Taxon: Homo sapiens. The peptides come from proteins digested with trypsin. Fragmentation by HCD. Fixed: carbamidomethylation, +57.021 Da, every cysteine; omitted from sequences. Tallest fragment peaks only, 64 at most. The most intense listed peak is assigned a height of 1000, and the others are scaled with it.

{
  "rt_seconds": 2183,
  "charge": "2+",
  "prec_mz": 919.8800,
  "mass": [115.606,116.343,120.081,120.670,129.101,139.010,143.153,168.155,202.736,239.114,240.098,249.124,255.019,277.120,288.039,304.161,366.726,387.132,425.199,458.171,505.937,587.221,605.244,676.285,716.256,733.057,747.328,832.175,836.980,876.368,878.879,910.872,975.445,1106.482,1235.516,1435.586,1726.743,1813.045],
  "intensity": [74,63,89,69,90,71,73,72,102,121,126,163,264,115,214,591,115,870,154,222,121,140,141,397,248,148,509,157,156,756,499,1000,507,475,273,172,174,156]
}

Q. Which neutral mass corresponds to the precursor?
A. (m/z − 1.00728) × 2 = 1837.745 Da.

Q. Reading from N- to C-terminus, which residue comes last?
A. The residue is arginine (R).

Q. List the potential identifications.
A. QQM[Oxidation]AEEMVEAAGEDER (99%)

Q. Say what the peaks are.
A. 239.114 [b2-H2O]; 240.098 [b2-NH3]; 304.161 [y2]; 387.132 [b3-NH3]; 458.171 [b4-NH3]; 587.221 [b5-NH3]; 605.244 [y5]; 676.285 [y6]; 716.256 [b6-NH3]; 747.328 [y7]; 876.368 [y8]; 910.872 [parent-H2O 2+]; 975.445 [y9]; 1106.482 [y10]; 1235.516 [y11]; 1435.586 [y13]

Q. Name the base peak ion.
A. Ion: parent-H2O 2+. m/z: 910.872. Corresponds to the whole peptide after loss of water.